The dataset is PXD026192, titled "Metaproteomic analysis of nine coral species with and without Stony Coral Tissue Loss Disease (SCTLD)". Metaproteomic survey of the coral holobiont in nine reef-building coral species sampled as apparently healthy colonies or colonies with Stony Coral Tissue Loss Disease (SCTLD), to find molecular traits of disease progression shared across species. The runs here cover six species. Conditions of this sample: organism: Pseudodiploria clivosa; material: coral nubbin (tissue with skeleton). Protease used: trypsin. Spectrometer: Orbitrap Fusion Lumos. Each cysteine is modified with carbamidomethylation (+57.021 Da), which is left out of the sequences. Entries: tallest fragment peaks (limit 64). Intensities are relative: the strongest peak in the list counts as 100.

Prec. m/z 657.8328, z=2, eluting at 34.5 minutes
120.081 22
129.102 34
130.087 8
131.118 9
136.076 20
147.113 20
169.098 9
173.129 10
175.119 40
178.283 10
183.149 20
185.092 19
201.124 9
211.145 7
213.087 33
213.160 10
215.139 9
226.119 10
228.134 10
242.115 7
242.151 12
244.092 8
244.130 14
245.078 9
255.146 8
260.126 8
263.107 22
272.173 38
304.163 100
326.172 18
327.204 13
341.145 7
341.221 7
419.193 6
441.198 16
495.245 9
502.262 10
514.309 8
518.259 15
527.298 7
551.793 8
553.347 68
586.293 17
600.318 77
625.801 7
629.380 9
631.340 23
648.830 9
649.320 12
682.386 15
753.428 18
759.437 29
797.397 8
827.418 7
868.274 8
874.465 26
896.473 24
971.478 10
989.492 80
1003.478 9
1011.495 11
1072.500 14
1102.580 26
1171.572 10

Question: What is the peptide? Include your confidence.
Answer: DPLN(+0.98)DKLVN(+0.98)ER
Estimated confidence: 99%

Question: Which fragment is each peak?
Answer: {"y1+": 175.119, "int. PL-CO": 183.149, "a2+": 185.092, "int. PL": 211.145, "b2+": 213.087, "int. LV": 213.160, "int. DK": 244.130, "int. N(+0.98)E": 245.078, "y2+": 304.163, "b3+": 326.172, "y3+": 419.193, "b4+": 441.198, "y8++": 495.245, "y4+": 518.259, "y9++": 551.793, "y10++": 600.318, "y5+": 631.340, "precursor-H2O++": 648.830, "precursor-NH3++": 649.320, "y6+": 759.437, "b7+": 797.397, "y7+": 874.465, "b8+": 896.473, "y8-H2O+": 971.478, "y8+": 989.492, "b9+": 1011.495, "y9+": 1102.580}

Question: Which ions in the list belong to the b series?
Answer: b2, b3, b4, b7, b8 and b9.

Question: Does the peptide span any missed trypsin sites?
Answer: The count is 1, after K6.

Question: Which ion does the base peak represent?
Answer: Assignment for m/z 304.163: y2+, i.e. the last 2 residues (ER), charge 1+.